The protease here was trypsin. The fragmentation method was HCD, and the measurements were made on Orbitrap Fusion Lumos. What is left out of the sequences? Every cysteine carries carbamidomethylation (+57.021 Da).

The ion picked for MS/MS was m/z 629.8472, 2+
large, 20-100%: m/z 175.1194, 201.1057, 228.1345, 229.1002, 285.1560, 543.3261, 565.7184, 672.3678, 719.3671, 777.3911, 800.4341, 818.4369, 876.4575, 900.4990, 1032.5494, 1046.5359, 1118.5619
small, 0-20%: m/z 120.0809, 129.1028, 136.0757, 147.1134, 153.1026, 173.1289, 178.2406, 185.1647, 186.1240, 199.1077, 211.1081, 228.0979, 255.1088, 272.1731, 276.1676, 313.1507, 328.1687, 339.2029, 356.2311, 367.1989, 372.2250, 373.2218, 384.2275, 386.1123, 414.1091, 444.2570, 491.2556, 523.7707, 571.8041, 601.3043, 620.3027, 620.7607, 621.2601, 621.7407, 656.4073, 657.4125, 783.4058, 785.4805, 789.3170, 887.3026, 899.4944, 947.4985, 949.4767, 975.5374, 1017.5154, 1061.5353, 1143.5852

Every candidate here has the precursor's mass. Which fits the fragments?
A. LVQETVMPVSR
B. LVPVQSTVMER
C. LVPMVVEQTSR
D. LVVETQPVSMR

Answer: C (LVPMVVEQTSR).

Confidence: near certain
Fragment annotation: {"175.1194": "y1", "185.1647": "a2", "491.2556": "y4", "523.7707": "y9 2+", "620.3027": "y5", "719.3671": "y6", "800.4341": "y7-H2O", "818.4369": "y7", "949.4767": "y8", "1046.5359": "y9"}